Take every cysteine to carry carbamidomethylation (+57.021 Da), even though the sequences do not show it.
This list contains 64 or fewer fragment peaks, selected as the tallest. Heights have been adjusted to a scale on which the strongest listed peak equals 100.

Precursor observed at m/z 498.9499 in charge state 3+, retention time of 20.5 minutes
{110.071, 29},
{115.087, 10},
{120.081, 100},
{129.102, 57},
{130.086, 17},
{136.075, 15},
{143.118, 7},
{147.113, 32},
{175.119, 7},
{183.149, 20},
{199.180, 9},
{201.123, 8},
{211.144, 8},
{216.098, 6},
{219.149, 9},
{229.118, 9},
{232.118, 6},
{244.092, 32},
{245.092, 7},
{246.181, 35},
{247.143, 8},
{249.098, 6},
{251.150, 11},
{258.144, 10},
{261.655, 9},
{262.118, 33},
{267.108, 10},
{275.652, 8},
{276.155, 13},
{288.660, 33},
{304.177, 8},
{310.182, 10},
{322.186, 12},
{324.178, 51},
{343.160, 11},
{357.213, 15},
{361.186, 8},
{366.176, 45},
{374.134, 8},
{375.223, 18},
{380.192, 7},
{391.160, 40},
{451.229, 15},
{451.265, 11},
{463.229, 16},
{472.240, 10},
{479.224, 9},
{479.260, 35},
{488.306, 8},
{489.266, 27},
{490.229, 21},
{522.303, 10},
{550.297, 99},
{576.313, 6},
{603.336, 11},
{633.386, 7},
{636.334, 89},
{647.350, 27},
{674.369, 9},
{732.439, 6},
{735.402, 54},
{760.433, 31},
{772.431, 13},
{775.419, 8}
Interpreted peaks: 110.071 H immonium, 120.081 F immonium, 129.102 y_1-H2O+, 130.086 y_1-NH3+, 147.113 y_1+, 183.149 PI-CO internal, 201.123 a_2+, 211.144 PI internal, 216.098 NE-CO internal, 219.149 VF-CO internal, 229.118 b_2+, 244.092 NE internal, 246.181 y_2+, 247.143 VF internal, 249.098 EH-H2O internal, 251.150 HL internal, 262.118 FN internal, 267.108 EH internal, 275.652 b_5++, 322.186 HLA internal, 324.178 b_6++, 343.160 NEV internal, 357.213 y_3-H2O+, 361.186 VFN internal, 366.176 b_3+, 375.223 y_3+, 380.192 EHL internal, 391.160 FNE internal, 451.229 EHLA internal, 451.265 a_4+, 472.240 y_4-NH3+, 479.260 b_4+, 489.266 y_4+, 490.229 VFNE internal, 522.303 a_5+, 550.297 b_5+, 636.334 y_5+, 647.350 b_6+, 732.439 a_7+, 735.402 y_6+, 760.433 b_7+
Proposed peptide: VEHLAPIVFNEVK
Conf.: 0.99
Mods: none; Monoisotopic mass: 1493.8242 Da; Share of listed intensity explained: 82%; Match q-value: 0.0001; Protein: Citrate synthase (prpC, L7VRG3); Taxon: Thermoclostridium stercorarium; Neutral mass: 1493.828 Da

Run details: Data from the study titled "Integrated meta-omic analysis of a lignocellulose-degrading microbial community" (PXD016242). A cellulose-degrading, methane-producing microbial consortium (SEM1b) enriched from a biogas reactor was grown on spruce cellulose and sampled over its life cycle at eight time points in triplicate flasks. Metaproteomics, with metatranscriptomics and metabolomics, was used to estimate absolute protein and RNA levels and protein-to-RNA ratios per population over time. Sample details: organism: SEM1b microbial consortium (Ruminiclostridium thermocellum, Coprothermobacter proteolyticus, Methanothermobacter thermautotrophicus and others); material: cells from culture; medium: spruce cellulose medium; time: 18 h. Protein cleavage by trypsin. Tandem mass spectra were obtained on Q Exactive by means of HCD fragmentation.